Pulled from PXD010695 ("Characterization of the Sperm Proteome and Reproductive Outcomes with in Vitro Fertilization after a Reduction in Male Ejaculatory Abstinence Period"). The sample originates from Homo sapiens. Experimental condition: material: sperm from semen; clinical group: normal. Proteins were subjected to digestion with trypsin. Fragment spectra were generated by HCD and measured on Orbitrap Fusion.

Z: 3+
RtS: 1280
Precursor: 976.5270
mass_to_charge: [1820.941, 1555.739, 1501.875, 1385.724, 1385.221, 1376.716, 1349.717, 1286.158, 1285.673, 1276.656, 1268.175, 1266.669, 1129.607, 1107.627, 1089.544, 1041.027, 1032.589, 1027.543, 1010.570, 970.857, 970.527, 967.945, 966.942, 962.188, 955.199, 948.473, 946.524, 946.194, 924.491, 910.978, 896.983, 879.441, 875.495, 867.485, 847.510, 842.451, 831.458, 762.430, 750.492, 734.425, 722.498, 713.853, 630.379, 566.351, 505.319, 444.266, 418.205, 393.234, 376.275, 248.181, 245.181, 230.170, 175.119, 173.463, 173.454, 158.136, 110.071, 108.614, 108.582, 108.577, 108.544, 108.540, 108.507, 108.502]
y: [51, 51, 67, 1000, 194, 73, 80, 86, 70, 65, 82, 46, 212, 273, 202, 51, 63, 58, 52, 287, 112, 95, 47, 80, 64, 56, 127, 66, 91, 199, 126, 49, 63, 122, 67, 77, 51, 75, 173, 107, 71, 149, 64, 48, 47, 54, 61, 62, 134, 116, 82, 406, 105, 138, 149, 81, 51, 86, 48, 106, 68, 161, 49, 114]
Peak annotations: no ion series assigned
ID: none found
Measured neutral mass: 2926.559 Da